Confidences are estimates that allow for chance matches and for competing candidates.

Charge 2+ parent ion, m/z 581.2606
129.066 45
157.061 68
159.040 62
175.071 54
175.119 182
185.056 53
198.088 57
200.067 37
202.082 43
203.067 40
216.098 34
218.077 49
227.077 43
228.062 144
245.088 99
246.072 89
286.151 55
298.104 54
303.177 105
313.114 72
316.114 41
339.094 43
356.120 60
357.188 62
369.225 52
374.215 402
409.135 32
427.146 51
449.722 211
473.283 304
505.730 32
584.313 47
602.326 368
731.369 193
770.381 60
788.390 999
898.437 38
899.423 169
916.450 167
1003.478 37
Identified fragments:
| m/z | ion |
|---|---|
| 175.119 | y1 |
| 303.177 | y2 |
| 374.215 | y3 |
| 473.283 | y4 |
| 602.326 | y5 |
| 731.369 | y6 |
| 788.390 | y7 |
| 916.450 | y8 |
| 1003.478 | y9 |
| 159.040 | b1 |
| 246.072 | b2 |
| 286.151 | y2-NH3 |
| 357.188 | y3-NH3 |
| 584.313 | y5-H2O |
| 770.381 | y7-H2O |
| 898.437 | y8-H2O |
| 899.423 | y8-NH3 |
| 449.722 | y8-H2O++ |
| 228.062 | b2-H2O |
| 356.120 | b3-H2O |
| 218.077 | a2 |
| 198.088 | SQ-H2O internal |
| 216.098 | SQ internal |
| 298.104 | GEE-H2O internal |
| 316.114 | GEE internal |
Interpretation: [Carbamyl]-N[Deamidated]SQGEEVAQR (99%)
Molecular formula: C44H72N16O21
Precursor mass error: +0.7 ppm
Bond coverage: 9 of 9
Species: Homo sapiens
Neutral mass: 1160.507 Da

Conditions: The sample under study is from Homo sapiens. Digested with trypsin. These are HCD spectra.